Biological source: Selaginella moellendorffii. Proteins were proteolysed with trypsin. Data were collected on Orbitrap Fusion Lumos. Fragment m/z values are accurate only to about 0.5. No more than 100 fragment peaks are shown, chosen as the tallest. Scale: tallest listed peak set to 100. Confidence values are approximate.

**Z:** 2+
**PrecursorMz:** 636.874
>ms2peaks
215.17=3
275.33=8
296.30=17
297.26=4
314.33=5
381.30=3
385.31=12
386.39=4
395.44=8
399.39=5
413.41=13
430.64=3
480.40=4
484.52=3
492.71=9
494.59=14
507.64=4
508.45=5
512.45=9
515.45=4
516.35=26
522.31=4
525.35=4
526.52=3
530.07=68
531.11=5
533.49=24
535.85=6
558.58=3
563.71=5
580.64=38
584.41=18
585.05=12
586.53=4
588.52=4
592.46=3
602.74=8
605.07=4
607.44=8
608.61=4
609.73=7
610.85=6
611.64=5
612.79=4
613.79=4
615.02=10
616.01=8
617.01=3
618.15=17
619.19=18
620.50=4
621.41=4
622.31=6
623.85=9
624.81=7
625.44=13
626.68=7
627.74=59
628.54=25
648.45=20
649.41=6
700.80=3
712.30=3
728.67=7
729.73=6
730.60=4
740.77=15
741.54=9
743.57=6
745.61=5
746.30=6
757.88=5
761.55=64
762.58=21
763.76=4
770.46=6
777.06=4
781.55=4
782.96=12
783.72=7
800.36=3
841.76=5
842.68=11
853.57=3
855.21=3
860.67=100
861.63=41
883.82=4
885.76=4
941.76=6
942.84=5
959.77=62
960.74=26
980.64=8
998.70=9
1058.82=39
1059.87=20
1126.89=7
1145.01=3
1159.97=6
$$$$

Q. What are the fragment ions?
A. y_2 +KK = 275.33, y_4 +EE = 533.49, y_5 +D = 648.45, y_6 +I = 761.55, y_7 +V = 860.67, y_8 +V = 959.77, y_9 +V = 1058.82, y_9²⁺ = 530.07, y_10²⁺ +T = 580.64, b_3 +ITV = 314.33, b_4 +V = 413.41, b_5 +V = 512.45, b_7 +ID = 740.77, b_9 +EE = 998.70, b_10 +K = 1126.89, y_4-H2O = 515.45, y_4-NH3 = 516.35, y_6-H2O = 743.57, y_7-H2O = 842.68, y_8-H2O = 941.76, b_3-H2O = 296.30, b_4-H2O = 395.44, b_5-H2O = 494.59, b_9-H2O = 980.64, a_5 = 484.52, p-H2O²⁺ = 627.74, y_5 isotope = 649.41, y_6 isotope = 762.58, y_7 isotope = 861.63, y_8 isotope = 960.74, y_9 isotope = 1059.87

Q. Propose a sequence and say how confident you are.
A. ITVVVIDEEKK
Confidence: near certain, 99%
Not ruled out: none close